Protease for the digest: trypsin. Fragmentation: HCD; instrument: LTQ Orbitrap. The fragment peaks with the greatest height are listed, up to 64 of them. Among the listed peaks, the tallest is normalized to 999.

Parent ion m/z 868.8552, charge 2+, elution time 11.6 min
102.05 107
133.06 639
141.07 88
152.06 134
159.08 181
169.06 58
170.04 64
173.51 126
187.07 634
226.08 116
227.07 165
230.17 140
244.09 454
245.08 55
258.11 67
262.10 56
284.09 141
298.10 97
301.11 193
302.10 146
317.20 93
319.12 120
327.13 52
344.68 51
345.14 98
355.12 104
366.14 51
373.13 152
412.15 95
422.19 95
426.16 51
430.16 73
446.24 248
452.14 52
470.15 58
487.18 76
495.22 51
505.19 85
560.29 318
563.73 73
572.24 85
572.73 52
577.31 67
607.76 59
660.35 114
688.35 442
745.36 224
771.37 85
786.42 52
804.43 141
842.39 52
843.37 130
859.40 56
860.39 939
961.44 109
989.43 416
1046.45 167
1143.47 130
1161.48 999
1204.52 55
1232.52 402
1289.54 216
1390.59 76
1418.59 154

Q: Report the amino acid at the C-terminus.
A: Residue: asparagine (N).

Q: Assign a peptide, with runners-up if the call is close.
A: (+229.16)-SENQGDEGDAGEGEN - 99%

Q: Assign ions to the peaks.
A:
  1161.48 b9
  860.39 b6
  133.06 y1
  187.07 int. EG
  244.09 y2-H2O
  688.35 b4
  989.43 b7
  1232.52 b10
  560.29 b3
  446.24 b2
  745.36 b5
  1289.54 b11
  301.11 y3-H2O
  159.08 int. EG-CO
  1046.45 b8
  1418.59 b12
  373.13 int. EGDA
  302.10 y3-NH3
  230.17 intact tag
  843.37 b6-NH3
  1143.47 b9-H2O
  319.12 y3
  660.35 a4
  961.44 a7
  102.05 Imm-E
  317.20 b1
  505.19 y5
  1390.59 a12
  487.18 y5-H2O
  430.16 y4-H2O
  258.11 int. AGE
  169.06 int. EG-H2O
  262.10 y2
  1204.52 a10
  245.08 y2-NH3
  842.39 b6-H2O

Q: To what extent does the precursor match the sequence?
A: Theoretical m/z 868.8559; mass error -0.8 ppm.

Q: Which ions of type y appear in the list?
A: y1, y2, y3 and y5.